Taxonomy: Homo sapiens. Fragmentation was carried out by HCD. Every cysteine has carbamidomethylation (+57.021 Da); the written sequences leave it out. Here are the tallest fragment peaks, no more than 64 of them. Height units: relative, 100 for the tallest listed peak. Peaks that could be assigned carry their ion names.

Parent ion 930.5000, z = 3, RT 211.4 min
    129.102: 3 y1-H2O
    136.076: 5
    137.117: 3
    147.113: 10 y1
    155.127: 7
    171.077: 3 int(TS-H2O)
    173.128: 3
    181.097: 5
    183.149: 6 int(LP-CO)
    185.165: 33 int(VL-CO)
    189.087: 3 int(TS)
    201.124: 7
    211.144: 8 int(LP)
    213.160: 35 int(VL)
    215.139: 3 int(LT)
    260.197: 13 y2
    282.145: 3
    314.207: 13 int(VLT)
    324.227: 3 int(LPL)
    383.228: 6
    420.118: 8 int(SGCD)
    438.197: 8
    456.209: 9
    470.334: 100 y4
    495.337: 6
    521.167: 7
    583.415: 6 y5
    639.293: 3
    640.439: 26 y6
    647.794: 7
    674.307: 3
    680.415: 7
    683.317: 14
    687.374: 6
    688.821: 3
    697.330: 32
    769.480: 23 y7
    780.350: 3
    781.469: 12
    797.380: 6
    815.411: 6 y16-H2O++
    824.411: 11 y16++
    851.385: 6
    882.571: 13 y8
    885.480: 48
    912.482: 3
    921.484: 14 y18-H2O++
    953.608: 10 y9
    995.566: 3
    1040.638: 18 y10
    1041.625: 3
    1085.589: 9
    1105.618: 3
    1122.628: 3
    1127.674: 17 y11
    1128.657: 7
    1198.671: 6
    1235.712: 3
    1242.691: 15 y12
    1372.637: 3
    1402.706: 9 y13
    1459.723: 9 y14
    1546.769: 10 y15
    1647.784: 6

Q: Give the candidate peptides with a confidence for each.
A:
- LLTLGFERVLTSGCDSSALEGLPLIK: 0.90

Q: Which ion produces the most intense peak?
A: The m/z 470.334 peak is y4, meaning the last 4 residues (PLIK), charge 1+.

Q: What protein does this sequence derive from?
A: Copper homeostasis protein cutC homolog (CUTC, Q9NTM9), residues 161 to 186.